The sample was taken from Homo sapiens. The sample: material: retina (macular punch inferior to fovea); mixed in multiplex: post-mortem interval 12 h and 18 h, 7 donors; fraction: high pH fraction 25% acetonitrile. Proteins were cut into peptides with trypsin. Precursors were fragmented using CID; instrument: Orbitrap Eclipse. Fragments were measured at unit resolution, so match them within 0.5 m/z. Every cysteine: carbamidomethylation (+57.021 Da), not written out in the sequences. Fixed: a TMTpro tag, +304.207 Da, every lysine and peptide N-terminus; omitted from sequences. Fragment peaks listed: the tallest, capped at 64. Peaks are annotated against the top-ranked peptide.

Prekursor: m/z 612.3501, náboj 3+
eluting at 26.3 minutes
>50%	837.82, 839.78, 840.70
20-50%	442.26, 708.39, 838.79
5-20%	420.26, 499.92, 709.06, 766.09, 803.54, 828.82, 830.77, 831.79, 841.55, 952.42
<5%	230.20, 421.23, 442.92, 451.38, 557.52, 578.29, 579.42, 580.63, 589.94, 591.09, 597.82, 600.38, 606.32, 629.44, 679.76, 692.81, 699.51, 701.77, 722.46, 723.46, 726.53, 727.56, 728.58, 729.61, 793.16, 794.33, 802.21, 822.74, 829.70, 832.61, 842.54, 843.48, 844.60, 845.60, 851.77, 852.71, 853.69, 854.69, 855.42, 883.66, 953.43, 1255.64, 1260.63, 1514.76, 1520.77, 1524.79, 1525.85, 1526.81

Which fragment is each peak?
{"451.38": "y(1)", "442.26": "y(2)++", "499.92": "y(3)++", "629.44": "y(6)++", "708.39": "y(8)++", "420.26": "b(1)", "952.42": "b(7)", "692.81": "b(8)++", "606.32": "prec-H2O+++", "421.23": "b(1) 13C", "953.43": "b(7) 13C"}

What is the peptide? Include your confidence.
1) DGTGSDDKK (0.99)

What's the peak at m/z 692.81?
The m/z 692.81 peak is b(8)++, meaning the first 8 residues (DGTGSDDK), charge 2+.

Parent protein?
Microtubule-associated protein tau (MAPT, P10636), residues 384 to 392.

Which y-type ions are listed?
y1, y2, y3, y6 and y8.

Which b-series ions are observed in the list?
b1, b7 and b8.